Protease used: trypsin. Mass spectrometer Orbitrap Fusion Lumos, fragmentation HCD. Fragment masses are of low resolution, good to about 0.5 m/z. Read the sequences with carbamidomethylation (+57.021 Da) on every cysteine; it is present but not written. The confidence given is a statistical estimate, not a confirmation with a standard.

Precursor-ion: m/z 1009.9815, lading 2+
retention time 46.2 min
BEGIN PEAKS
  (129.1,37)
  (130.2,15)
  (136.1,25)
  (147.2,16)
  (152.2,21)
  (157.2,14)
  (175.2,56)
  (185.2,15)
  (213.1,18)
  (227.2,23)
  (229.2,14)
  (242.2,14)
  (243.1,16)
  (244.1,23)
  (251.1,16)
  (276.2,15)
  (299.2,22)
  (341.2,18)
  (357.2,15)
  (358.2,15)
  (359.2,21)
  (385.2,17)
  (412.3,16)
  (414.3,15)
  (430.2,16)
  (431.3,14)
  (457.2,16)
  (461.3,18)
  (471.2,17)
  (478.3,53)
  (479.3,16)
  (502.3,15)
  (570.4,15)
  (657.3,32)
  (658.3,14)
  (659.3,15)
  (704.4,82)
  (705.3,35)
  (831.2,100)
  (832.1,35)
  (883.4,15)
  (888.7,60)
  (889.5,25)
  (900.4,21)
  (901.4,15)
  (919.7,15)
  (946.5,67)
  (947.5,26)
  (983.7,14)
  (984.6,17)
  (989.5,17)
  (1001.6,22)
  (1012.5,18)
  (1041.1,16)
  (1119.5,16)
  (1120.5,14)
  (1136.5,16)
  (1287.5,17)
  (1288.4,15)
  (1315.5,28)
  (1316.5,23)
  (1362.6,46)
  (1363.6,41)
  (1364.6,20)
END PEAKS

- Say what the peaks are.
  175.2 is y1 +R, 478.3 is y4 +FGV, 704.4 is y6 +PE, 946.5 is y8 +LE, 1136.5 is y9 +W(+3.99), 1362.6 is y11 +PE, 831.2 is y14++ +AAR, 888.7 is y15++ +D, 129.1 is b2 +AG, 244.1 is b3 +D, 359.2 is b4 +D, 430.2 is b5 +A, 657.3 is b7 +AR, 883.4 is b9 +PE, 1315.5 is b12 +W(+3.99)LE, 461.3 is y4-NH3, 1119.5 is y9-NH3, 341.2 is b4-H2O, 479.3 is y4 isotope, 658.3 is b7 isotope, 705.3 is y6 isotope, 947.5 is y8 isotope, 1120.5 is y9-NH3 isotope, 1316.5 is b12 isotope, 1363.6 is y11 isotope

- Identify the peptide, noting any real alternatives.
  AGDDAARPEW(+3.99)LEPEFGVR (probable)